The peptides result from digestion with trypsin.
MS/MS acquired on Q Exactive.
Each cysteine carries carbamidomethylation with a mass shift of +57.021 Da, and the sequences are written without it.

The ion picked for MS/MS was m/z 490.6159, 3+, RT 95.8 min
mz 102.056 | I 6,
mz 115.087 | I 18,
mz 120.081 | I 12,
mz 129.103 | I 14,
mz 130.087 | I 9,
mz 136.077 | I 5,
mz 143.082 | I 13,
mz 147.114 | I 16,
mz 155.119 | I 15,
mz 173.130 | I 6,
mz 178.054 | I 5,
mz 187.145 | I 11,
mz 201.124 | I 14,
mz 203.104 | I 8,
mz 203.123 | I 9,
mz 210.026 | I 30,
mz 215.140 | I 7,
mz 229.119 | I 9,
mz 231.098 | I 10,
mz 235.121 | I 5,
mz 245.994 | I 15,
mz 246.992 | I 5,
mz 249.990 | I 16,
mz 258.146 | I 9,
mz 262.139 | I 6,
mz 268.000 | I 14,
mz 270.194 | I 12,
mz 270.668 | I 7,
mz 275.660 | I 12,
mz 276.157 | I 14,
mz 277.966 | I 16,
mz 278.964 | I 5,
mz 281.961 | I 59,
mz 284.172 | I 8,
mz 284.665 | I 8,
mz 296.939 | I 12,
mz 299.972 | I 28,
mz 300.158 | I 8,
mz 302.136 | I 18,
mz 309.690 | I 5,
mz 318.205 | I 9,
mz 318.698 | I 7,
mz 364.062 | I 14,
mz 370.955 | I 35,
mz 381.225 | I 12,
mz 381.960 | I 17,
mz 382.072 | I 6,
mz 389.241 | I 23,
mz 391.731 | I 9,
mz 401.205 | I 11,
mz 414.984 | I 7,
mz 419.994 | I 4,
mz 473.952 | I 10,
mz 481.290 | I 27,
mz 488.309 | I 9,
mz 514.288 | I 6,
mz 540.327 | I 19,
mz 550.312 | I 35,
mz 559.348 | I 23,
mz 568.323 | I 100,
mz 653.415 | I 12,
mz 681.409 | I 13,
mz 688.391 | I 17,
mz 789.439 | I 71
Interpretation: RLPNSITEAVLEK
Certainty: moderate
Alternatives: RIPNSITEAVLEK - very low
These differ only by I and L, which have the same mass.
Explained peaks for the first candidate:
y1: 147.11
y2: 276.16
y3: 389.24
y4: 488.31
y5: 559.35
y6: 688.39
y7: 789.44
b2: 270.19
b4: 481.29
b5: 568.32
b5++: 284.67
b6: 681.41
b7++: 391.73
y1-H2O: 129.10
y1-NH3: 130.09
y2-H2O: 258.15
b5-H2O: 550.31
b5-H2O++: 275.66
a5: 540.33
a6: 653.42
int(SI-CO): 173.13
int(IT-CO): 187.15
int(SI): 201.12
int(TE-CO): 203.10
int(IT): 215.14
int(TE): 231.10
int(EAV): 300.16
int(TEA): 302.14
int(TEAV): 401.21
immonium E: 102.06